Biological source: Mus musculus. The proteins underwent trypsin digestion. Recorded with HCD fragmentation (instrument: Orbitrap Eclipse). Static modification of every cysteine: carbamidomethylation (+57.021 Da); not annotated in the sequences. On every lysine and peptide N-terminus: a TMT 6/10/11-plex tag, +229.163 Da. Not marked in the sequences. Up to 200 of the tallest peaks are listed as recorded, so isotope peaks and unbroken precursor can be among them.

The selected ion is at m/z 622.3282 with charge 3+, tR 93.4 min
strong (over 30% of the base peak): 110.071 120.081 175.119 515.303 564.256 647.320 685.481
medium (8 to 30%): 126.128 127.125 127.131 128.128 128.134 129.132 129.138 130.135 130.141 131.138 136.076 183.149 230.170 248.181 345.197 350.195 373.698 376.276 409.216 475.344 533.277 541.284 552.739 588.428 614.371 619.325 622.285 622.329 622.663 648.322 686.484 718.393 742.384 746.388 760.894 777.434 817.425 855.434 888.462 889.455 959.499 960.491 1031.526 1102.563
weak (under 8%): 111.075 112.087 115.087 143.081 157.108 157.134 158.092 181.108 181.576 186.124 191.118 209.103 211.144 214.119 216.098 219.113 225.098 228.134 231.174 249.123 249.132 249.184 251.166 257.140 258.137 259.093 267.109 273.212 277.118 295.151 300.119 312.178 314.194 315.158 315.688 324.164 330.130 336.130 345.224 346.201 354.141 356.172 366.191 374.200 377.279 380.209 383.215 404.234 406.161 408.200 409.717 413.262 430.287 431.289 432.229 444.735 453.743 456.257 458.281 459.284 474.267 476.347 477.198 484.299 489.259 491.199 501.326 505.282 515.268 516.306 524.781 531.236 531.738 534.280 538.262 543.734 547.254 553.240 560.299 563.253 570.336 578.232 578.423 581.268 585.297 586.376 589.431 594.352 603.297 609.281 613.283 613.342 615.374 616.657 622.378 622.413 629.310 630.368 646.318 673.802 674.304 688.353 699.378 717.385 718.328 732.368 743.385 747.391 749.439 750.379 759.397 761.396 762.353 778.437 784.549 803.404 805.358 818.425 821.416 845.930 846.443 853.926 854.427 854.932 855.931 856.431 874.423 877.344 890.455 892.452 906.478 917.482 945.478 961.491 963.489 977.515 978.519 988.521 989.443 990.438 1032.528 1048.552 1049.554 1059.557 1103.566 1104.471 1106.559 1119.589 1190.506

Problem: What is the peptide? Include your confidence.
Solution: DSTNVAAAFEEAVRR
Chance of being right: 99%
Other contenders: none

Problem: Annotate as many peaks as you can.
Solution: 112.087 is imm(R-NH3), 115.087 is AA-CO internal, 120.081 is imm(F), 126.128 is tag reporter, 127.125 is tag reporter, 127.131 is tag reporter, 128.128 is tag reporter, 128.134 is tag reporter, 129.132 is tag reporter, 129.138 is tag reporter, 130.135 is tag reporter, 130.141 is tag reporter, 131.138 is tag reporter, 143.081 is AA internal, 157.108 is y1-H2O+, 158.092 is y1-NH3+, 175.119 is y1+, 186.124 is NV-CO internal, 191.118 is AF-CO internal, 214.119 is NV internal, 216.098 is TN internal, 219.113 is AF internal, 230.170 is cleaved tag, 231.174 is cleaved tag iso1, 249.123 is FE-CO internal, 251.166 is y4++, 259.093 is EE internal, 277.118 is FE internal, 314.194 is y2-NH3+, 315.688 is y5++, 330.130 is EEA internal, 345.197 is b1+, 346.201 is b1+ iso1, 380.209 is y6++, 404.234 is a2+, 406.161 is FEE internal, 413.262 is y3-NH3+, 430.287 is y3+, 432.229 is b2+, 444.735 is y7-H2O++, 453.743 is y7++, 456.257 is EAVR internal, 477.198 is AFEE internal, 484.299 is y4-NH3+, 489.259 is y8++, 501.326 is y4+, 505.282 is a3+, 515.268 is b3-H2O+, 524.781 is y9++, 533.277 is b3+, 534.280 is b3+ iso1, 560.299 is y10++, 613.342 is y5-NH3+, 616.657 is p-NH3+++, 619.325 is a4+, 622.329 is p+++, 622.663 is p+++ iso1, 629.310 is b4-H2O+, 630.368 is y5+, 647.320 is b4+, 648.322 is b4+ iso1, 717.385 is y13++, 718.393 is a5+, 742.384 is y6-NH3+, 743.385 is y6-NH3+ iso1, 746.388 is b5+, 747.391 is b5+ iso1, 760.894 is y14++, 761.396 is y14++ iso1, 817.425 is b6+, 818.425 is b6+ iso1, 845.930 is b14++, 888.462 is b7+, 906.478 is y7+, 959.499 is b8+, 960.491 is y8-NH3+, 961.491 is y8-NH3+ iso1, 977.515 is y8+, 978.519 is y8+ iso1, 1031.526 is y9-NH3+, 1032.528 is y9-NH3+ iso1, 1048.552 is y9+, 1049.554 is y9+ iso1, 1102.563 is y10-NH3+, 1103.566 is y10-NH3+ iso1, 1106.559 is b9+, 1119.589 is y10+